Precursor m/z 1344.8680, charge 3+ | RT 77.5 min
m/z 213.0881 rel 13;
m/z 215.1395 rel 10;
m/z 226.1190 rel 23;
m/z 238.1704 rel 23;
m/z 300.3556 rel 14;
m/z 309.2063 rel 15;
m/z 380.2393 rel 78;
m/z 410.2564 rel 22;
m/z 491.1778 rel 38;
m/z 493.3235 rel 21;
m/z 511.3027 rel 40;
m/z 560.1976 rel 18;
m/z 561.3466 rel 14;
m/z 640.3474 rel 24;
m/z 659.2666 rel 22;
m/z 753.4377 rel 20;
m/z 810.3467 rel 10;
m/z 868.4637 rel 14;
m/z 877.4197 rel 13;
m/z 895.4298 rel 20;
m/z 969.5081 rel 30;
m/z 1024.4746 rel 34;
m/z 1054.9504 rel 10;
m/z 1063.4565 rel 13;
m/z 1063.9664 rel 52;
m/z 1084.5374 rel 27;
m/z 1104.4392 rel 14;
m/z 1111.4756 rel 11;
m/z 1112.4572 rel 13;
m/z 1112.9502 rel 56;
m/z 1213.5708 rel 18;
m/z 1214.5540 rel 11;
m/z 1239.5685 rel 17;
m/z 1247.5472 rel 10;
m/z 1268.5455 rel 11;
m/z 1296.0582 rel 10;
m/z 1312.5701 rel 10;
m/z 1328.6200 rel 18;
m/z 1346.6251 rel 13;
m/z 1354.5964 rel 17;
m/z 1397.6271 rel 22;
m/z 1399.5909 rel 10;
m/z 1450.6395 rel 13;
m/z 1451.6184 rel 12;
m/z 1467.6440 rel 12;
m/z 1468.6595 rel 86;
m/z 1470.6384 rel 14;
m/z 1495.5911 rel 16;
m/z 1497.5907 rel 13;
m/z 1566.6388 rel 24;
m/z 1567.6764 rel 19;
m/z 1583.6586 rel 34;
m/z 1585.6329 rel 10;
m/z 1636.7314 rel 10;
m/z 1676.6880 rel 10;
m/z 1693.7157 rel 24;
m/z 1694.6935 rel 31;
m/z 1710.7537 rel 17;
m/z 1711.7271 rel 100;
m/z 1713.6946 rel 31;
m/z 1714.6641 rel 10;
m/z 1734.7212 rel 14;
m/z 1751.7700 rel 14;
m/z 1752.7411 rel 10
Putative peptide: TINNQHSVESQDNDQPDYDS(+79.97)VAS(+79.97)DEDTDLETTASK(+4.03)
P(correct): 60%
Not ruled out: TINNQHSVESQDNDQPDY(+79.97)DSVAS(+79.97)DEDTDLETTASK(+4.03), probability 35%
These differ only in where the modification sits.
From protein: ARF GTPase-activating protein GIT2 (GIT2, Q14161); Protein's organism: Homo sapiens
Marked peaks, taking the likeliest candidate:
mz,ion
238.1704,y2
309.2063,y3
410.2564,y4
511.3027,y5
640.3474,y6
753.4377,y7
868.4637,y8
969.5081,y9
1084.5374,y10
1213.5708,y11
1328.6200,y12
1495.5911,y13
1566.6388,y14
215.1395,b2
1467.6440,b13
1710.7537,b15
1397.6271,y13-98
1468.6595,y14-98
1734.7212,y16-98
1112.9502,y20-98^2
877.4197,b8-17
1450.6395,b13-17
1693.7157,b15-17
491.1778,int. PDYD

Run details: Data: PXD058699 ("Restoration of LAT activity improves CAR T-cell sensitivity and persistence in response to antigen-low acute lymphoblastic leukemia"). The sample under study is from Homo sapiens. Protein digestion was performed with trypsin. Acquisition: HCD on Q Exactive HF-X.